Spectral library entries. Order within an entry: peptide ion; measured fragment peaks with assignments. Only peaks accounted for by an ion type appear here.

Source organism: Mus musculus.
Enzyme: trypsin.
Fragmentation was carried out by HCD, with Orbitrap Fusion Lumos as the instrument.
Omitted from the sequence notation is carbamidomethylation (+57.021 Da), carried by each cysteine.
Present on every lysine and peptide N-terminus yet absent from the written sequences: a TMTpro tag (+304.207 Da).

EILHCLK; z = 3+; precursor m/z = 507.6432
110.071 88 imm H
251.150 3 internal LH
298.097 5 internal HC
305.215 11 cleaved tag
362.721 3 y3++
399.246 23 b4++
406.262 4 a1
411.181 2 internal LHC
431.251 15 y4++
434.257 37 b1
451.320 57 y1
479.262 11 b5++
487.795 2 y5++
519.345 8 a2
547.342 64 b2
564.405 40 y2
632.432 8 a3
660.426 100 b3
724.436 54 y3
769.489 6 a4
797.487 10 b4
861.493 14 y4
974.576 4 y5
Probability: 0.99

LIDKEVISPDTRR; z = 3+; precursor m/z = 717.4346
175.119 100 y1
305.215 13 cleaved tag
414.259 5 y3-H2O
415.242 7 y3-NH3
418.299 12 b1
432.268 33 y3
531.386 6 b2
604.382 14 b5++
646.411 26 b3
653.916 12 b6++
710.460 7 b7++
710.962 10 b7++ M+1
711.432 11 parent-H2O+++
711.762 56 parent-NH3+++
744.437 8 y10-NH3++
752.943 24 y10++
753.967 7 b8++
860.015 15 b10++
860.517 24 b10++ M+1
943.539 5 y8
Probability: 0.99

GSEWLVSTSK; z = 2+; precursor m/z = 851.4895
159.092 16 imm W
305.214 38 cleaved tag
362.236 15 b1
451.321 30 y1
538.352 34 y2
578.312 58 b3
639.400 18 y3
726.435 63 y4
736.395 23 a4
764.389 76 b4
807.482 22 y5-H2O
825.501 38 y5
842.482 12 parent-H2O++
849.481 16 a5
877.473 100 b5
938.585 34 y6
976.539 95 b6
1063.572 16 b7
1124.661 16 y7
1146.606 14 b8-H2O
1340.741 12 y9
Probability: 0.99